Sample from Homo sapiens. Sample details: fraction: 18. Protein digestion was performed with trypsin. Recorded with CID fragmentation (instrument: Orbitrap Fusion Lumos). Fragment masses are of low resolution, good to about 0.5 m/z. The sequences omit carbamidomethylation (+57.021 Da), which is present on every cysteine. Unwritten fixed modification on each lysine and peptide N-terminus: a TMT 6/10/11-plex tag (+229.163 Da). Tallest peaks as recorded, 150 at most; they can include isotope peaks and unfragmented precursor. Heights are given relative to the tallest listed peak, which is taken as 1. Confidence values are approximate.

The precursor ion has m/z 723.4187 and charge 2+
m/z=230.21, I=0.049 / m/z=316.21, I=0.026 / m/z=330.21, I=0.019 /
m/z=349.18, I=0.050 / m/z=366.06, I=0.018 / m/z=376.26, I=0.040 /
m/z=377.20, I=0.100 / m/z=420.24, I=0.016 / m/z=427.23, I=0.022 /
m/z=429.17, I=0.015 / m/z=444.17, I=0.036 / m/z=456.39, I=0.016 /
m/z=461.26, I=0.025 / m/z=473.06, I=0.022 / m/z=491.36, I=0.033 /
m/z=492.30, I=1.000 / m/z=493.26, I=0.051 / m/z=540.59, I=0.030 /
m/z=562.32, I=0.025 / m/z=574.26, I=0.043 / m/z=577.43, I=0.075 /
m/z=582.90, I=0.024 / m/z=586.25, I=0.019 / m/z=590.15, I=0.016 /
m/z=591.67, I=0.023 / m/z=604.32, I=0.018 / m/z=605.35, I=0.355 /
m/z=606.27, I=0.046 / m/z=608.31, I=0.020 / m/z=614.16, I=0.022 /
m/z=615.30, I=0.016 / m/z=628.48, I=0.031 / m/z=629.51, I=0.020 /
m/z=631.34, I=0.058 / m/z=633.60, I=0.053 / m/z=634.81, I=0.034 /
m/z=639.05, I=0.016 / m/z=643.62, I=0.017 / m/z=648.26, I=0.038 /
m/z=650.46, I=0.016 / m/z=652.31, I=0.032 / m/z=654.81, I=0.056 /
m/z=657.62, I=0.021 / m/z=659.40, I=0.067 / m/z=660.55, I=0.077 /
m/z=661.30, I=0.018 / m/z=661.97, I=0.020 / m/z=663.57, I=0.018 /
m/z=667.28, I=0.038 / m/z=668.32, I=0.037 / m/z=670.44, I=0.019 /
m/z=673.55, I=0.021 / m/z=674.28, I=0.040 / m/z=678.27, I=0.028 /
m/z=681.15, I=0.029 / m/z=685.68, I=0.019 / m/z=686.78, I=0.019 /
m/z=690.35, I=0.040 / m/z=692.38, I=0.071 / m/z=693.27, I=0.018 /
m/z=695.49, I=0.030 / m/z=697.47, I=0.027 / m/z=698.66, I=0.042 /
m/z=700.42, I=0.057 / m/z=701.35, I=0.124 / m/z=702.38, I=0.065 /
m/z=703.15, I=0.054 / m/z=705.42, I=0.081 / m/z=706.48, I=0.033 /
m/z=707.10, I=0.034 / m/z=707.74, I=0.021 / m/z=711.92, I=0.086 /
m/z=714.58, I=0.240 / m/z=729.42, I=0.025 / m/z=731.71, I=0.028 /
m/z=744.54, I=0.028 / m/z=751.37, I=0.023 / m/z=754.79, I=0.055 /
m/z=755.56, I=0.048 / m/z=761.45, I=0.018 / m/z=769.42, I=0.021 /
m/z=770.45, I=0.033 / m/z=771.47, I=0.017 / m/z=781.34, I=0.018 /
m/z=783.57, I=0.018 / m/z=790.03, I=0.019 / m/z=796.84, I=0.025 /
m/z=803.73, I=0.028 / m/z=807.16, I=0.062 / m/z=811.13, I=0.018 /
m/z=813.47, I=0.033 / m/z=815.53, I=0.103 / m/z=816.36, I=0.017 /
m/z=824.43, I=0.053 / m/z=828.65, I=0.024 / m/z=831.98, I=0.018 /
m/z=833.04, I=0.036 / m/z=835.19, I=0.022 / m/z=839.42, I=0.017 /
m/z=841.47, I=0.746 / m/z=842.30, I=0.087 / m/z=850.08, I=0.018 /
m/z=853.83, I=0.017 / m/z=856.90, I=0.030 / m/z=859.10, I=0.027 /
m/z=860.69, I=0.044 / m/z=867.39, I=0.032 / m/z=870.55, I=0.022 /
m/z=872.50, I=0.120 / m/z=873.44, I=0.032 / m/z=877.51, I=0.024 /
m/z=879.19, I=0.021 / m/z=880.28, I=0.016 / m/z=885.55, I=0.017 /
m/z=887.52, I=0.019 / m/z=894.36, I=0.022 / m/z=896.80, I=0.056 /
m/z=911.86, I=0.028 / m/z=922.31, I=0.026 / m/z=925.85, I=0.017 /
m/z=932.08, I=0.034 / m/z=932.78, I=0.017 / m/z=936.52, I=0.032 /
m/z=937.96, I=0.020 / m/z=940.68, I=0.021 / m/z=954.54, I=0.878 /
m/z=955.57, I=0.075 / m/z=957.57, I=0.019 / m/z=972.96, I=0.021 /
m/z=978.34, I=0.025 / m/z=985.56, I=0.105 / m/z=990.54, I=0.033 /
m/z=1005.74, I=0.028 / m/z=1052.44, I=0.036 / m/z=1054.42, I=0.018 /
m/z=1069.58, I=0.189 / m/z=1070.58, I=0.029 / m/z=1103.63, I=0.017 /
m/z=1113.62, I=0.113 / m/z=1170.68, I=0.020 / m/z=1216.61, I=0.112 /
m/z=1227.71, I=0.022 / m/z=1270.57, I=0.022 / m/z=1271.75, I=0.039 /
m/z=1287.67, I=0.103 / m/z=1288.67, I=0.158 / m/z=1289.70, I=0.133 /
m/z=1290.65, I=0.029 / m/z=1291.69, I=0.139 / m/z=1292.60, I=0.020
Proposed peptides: {"FDIPLGLQGTR": "very high"}
Chemical formula: C63[13C]4H109N16[15N]O18
Theoretical neutral mass: 1444.8241 Da
Matched intensity: 53%
Backbone bonds with an ion: 9 of 10
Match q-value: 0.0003
Protein: Pre-mRNA cleavage complex 2 protein Pcf11 (PCF11, O94913)
Position in protein: 1105-1115
Taxon: Homo sapiens
Observed mass: 1444.823 Da
Order not shown by the fragments: P4-L5
Annotated peaks:
a(1) 349.18
b(1) 377.20
y(4)-NH3 444.17
y(4) 461.26
b(2) 492.30
b(2) iso1 493.26
y(5) 574.26
a(3) 577.43
b(3) 605.35
b(3) iso1 606.27
y(6) 631.34
p-H2O^2 714.58
b(5) 815.53
b(5) iso1 816.36
y(8)-NH3 824.43
y(8) 841.47
y(8) iso1 842.30
b(6) 872.50
b(6) iso1 873.44
y(9)-H2O 936.52
y(9) 954.54
y(9) iso1 955.57
b(7) 985.56
y(10) 1069.58
y(10) iso1 1070.58
b(8) 1113.62
b(9) 1170.68
b(10) 1271.75